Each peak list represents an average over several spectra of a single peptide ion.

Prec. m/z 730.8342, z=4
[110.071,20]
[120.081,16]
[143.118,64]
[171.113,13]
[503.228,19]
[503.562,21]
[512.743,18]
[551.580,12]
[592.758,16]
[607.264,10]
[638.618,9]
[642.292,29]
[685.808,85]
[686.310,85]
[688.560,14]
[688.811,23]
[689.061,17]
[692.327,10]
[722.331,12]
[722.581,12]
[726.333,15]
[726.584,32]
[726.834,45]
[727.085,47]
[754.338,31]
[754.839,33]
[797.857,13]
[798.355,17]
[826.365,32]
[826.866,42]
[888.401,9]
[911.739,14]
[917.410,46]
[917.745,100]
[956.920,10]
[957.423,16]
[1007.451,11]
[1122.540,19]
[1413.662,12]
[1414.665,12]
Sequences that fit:
* GISC(cam)YRGLTGGFGSHSVC(cam)GGFRAGSC(cam)GR: very likely, 90%
Theoretical neutral mass: 2919.3075 Da; Intensity explained: 88%; Bond coverage: 13 of 27; Order not shown by the fragments: G1-I2, C4-L8, G19-R22, A23-R28
Ion assignments:
| m/z | ion |
|---|---|
| 110.071 | Imm-H |
| 120.081 | Imm-F |
| 143.118 | a2+ |
| 171.113 | b2+ |
| 503.228 | y14+++ |
| 503.562 | y14+++ 13C |
| 512.743 | y10++ |
| 592.758 | y11++ |
| 607.264 | y6+ |
| 642.292 | y12++ |
| 685.808 | y13++ |
| 686.310 | y13++ 13C |
| 726.333 | parent-H2O++++ |
| 726.584 | parent-NH3++++ |
| 726.834 | parent-NH3++++ 13C |
| 727.085 | parent-NH3++++ 13C2 |
| 754.338 | y14++ |
| 754.839 | y14++ 13C |
| 797.857 | y15++ |
| 798.355 | y15++ 13C |
| 826.365 | y16++ |
| 826.866 | y16++ 13C |
| 888.401 | y25+++ |
| 917.410 | y26+++ |
| 917.745 | y26+++ 13C |
| 956.920 | y19++ |
| 957.423 | y19++ 13C |
| 1007.451 | y20++ |
| 1122.540 | b11+ |
| 1413.662 | b14+ |
| 1414.665 | b14+ 13C |

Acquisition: Sample organism: Homo sapiens. Method used for fragmentation: HCD.